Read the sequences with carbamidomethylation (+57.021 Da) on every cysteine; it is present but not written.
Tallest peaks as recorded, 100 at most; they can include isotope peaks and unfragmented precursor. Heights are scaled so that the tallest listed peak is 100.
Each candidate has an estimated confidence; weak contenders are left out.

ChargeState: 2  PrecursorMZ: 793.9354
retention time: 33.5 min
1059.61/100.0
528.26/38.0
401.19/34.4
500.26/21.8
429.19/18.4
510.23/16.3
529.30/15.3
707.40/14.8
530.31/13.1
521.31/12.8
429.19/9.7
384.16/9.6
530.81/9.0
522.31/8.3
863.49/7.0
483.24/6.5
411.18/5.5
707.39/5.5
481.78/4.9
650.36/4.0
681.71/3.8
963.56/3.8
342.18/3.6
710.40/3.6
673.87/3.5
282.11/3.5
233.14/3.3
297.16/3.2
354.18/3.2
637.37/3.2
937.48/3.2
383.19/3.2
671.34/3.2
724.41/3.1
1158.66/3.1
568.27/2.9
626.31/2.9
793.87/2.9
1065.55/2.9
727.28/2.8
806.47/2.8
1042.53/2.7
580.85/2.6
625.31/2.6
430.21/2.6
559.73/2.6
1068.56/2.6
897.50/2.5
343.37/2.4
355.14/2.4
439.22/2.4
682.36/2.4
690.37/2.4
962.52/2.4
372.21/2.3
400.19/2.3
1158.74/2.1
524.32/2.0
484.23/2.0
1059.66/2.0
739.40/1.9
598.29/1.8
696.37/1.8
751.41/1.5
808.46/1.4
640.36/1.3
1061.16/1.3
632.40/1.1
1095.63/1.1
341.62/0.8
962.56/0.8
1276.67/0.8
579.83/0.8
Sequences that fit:
- GGQWVPVGVGQPHLR [0.99]
Modified residues: none | Formula: C72H111N23O18 | Monoisotopic mass: 1585.8477 Da | Precursor error: +5.4 ppm | Explained intensity: 56% | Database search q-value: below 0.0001 | Protein: TldD protein, hypothetical (BruAb1_0487, Q57EQ2) | Species: Brucella abortus | Precursor neutral mass: 1585.856 Da | Order not fixed by the main ion series: G1-W4, P12-R15
Matched peaks:
342.18	int GVGQ
401.19	a(4)
411.18	b(4)-H2O
429.19	b(4)
481.78	y(9)++
500.26	a(5)
528.26	b(5)
579.83	y(11)++
625.31	b(6)
650.36	y(5)
690.37	y(6)-NH3
707.40	y(6)
806.47	y(7)
863.49	y(8)
937.48	b(10)
962.56	y(9)
1059.61	y(10)
1065.55	b(11)
1158.66	y(11)

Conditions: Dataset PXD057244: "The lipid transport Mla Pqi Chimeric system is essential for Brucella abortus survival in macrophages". The sample was sourced from Brucella abortus. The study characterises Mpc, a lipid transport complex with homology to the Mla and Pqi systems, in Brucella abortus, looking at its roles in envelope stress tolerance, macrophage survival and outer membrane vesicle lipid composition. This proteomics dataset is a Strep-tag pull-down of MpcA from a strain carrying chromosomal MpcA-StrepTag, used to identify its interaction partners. Sample conditions: material: cell lysate; extract: Strep-tag affinity pull-down of MpcA (MagStrep XT beads). The proteins were cleaved with trypsin. Instrument for these spectra: timsTOF Pro.